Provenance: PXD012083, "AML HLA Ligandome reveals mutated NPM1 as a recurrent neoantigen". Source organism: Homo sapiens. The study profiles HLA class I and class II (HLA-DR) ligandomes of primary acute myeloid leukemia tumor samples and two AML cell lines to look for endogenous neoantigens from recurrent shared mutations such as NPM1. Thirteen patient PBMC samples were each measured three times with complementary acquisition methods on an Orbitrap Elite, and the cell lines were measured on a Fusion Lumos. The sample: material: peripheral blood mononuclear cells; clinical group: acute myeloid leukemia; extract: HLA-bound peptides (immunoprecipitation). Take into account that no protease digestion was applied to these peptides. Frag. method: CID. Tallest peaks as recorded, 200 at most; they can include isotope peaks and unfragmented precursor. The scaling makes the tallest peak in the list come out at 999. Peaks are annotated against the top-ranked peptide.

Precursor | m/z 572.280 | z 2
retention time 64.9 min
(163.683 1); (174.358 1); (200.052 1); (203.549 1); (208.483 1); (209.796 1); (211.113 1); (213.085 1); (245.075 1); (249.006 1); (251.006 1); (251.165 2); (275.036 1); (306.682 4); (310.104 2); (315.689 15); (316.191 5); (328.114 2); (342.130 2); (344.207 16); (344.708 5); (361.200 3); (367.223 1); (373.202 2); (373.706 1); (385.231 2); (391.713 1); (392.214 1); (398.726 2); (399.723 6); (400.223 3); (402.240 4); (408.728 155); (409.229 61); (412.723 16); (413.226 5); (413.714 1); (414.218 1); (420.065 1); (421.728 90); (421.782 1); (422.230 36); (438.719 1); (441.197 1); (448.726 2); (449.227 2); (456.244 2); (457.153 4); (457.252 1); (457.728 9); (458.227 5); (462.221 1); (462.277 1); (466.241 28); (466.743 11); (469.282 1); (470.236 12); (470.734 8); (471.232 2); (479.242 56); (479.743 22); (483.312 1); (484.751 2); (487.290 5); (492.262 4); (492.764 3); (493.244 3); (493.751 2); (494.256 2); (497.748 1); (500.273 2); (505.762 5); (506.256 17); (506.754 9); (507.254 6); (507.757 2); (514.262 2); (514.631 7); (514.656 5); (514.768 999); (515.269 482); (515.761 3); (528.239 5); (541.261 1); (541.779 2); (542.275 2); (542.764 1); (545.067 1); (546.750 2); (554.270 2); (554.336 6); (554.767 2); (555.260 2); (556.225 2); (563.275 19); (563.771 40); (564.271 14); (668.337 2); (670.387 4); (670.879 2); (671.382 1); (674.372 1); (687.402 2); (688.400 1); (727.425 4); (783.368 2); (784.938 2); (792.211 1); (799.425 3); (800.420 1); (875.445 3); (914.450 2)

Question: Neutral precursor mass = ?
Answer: 1142.545 Da, where the mass equals 2 times (m/z − 1.00728).

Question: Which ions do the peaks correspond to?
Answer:
- 361.20: y2
- 687.40: y5
- 344.21: y5++
- 408.73: y6++
- 466.24: y7++
- 514.77: y8++
- 213.09: b2
- 328.11: b3
- 457.15: b4
- 556.23: b5
- 783.37: b7
- 470.24: b8++
- 500.27: y3-NH3
- 799.43: y6-NH3
- 399.72: y6-H2O++
- 914.45: y7-NH3
- 457.73: y7-NH3++
- 505.76: y8-H2O++
- 506.26: y8-NH3++
- 310.10: b3-H2O
- 563.28: precursor-H2O++
- 563.77: precursor-NH3++
- 245.08: internal-DE
- 342.13: internal-PDE
- 441.20: internal-PDEV
- 668.34: internal-PDEVAR
- 344.71: y5++ 13C
- 400.22: y6-H2O++ 13C
- 409.23: y6++ 13C
- 458.23: y7-NH3++ 13C
- 466.74: y7++ 13C
- 470.73: b8++ 13C
- 471.23: b8++ 13C2
- 506.75: y8-NH3++ 13C
- 507.25: y8-NH3++ 13C2
- 507.76: y8-NH3++ 13C3
- 515.27: y8++ 13C
- 564.27: precursor-NH3++ 13C
- 688.40: y5 13C

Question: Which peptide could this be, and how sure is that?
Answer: DPDEVARRW
Posterior probability: 99%
Next best: none